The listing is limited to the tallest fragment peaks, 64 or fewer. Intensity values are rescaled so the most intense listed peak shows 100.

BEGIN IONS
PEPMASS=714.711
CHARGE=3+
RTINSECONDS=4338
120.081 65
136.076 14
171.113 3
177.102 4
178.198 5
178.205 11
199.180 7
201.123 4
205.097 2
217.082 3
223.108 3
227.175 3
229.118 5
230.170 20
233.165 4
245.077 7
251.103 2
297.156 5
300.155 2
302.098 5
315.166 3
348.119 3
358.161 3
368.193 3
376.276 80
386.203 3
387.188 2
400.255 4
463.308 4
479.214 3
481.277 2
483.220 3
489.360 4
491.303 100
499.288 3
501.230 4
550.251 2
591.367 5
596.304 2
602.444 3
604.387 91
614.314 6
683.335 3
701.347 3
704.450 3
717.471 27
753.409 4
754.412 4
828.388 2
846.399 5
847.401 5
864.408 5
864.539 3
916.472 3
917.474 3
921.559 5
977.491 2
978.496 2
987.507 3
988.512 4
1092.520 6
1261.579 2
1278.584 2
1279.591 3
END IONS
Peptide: LGGSLADSYLDEGFLLDK(tmt) (highly likely, 95%)
Mods: a TMT 6/10/11-plex tag on K18
Formula: C94[13C]4H153N20[15N]O32
Theoretical neutral mass: 2141.1095 Da
Intensity explained: 85%
Bonds covered: 14 of 17
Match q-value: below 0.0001
From protein: T-complex protein 1 subunit beta (Cct2, P80314)
Residues: 205-222
Species: Mus musculus
Ion assignments: y2 (491.30), y3 (604.39), y1 (376.28), imm. F (120.08), y4 (717.47), intact tag (230.17), imm. Y (136.08), int. DE (245.08), int. LL-CO (199.18), b7 (614.31), b11 (1092.52), int. LD (229.12), b9 (864.41), y6 (921.56), b9-H2O M+1 (847.40), b9-H2O (846.40), int. DEG (302.10), b4-H2O (297.16), int. SL (201.12), int. GF-CO (177.10), b4 (315.17), int. DE-CO (217.08), b8-H2O (683.34), b13 M+1 (1279.59), y5 (864.54), b2 (171.11), int. LDE (358.16), int. SY-CO (223.11), b8 (701.35), int. DSYL (479.21), int. LL (227.18), b6 (499.29), b10 M+1 (978.50), int. SY (251.10), b10 (977.49), b7-H2O (596.30), int. SLAD (387.19), b13 (1278.58), int. LAD (300.16), int. GF (205.10), b6-H2O (481.28)

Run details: The sample originates from Mus musculus. The sample: run type: fraction series; material: liver; genotype: Hlcs floxed; time: 24 h fasted; tmt mix: eGFP-injected control and iCre-injected Hlcs liver knockout; fraction: 14. The proteins were cleaved with trypsin. The instrument was Orbitrap Fusion Lumos, and the fragmentation method was HCD.